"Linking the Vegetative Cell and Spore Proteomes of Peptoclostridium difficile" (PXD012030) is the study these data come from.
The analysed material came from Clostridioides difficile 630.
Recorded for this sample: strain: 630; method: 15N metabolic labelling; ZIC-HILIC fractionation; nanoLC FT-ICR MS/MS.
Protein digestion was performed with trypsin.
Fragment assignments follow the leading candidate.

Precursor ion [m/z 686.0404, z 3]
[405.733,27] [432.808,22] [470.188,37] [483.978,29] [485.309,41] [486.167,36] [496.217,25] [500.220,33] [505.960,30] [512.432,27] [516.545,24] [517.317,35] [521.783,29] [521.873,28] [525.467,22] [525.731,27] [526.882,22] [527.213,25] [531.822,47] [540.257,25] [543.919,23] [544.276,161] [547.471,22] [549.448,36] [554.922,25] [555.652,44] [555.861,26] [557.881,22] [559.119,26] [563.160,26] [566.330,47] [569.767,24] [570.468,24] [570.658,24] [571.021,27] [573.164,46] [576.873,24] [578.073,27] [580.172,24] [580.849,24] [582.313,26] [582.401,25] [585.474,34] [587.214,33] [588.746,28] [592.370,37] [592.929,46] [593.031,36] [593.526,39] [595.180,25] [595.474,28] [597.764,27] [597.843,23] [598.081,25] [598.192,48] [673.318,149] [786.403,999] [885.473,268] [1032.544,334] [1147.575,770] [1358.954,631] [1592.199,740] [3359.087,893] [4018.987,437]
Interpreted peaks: y4 = 544.28 | y5 +E = 673.32 | y6 +L = 786.40 | y7 +V = 885.47 | y8 +F = 1032.54 | y9 +D = 1147.58 | b4 = 485.31 | internal-EYFS = 527.21
Leading candidate: KDKLPEVVDFVLEYFSK
Certainty: 0.99
Mods: none | Calculated mass: 2055.0928 Da | Precursor error: +3.2 ppm | Explained intensity: 39% | Bonds covered: 7 of 16 | From protein: Phosphatidylglycerol lysyltransferase C-terminal domain-containing protein (CD630_24770, Q182G5) | Location: 70-86 | Species: Clostridioides difficile